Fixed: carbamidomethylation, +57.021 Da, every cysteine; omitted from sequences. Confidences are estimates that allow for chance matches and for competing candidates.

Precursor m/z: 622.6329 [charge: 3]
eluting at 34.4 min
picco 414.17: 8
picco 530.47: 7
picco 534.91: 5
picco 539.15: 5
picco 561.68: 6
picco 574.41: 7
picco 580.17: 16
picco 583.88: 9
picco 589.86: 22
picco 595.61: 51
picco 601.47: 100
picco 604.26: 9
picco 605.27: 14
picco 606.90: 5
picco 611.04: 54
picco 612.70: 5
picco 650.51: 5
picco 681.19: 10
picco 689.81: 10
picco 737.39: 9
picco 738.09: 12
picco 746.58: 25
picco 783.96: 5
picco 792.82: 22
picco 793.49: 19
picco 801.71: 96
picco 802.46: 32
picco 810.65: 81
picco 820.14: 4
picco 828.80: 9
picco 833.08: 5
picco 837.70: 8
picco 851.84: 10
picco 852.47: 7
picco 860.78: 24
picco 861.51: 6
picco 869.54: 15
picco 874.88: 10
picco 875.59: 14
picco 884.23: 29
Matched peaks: no ion series assigned
Peptide matches: no reliable match
Neutral mass: 1864.877 Da

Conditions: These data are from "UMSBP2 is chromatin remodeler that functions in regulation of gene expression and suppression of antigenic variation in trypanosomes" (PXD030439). The sample was obtained from Trypanosoma brucei. The sample: material: cell lysate; treatment: affinity pull-down with TbUMSBP2 bait; extract: high-salt eluate, SDS-PAGE gel band, tryptic digest. Proteolytic enzyme: trypsin. Mass spectrometer: LTQ Orbitrap. Fragmentation method: CID. Fragment masses are of low resolution, good to about 0.5 m/z.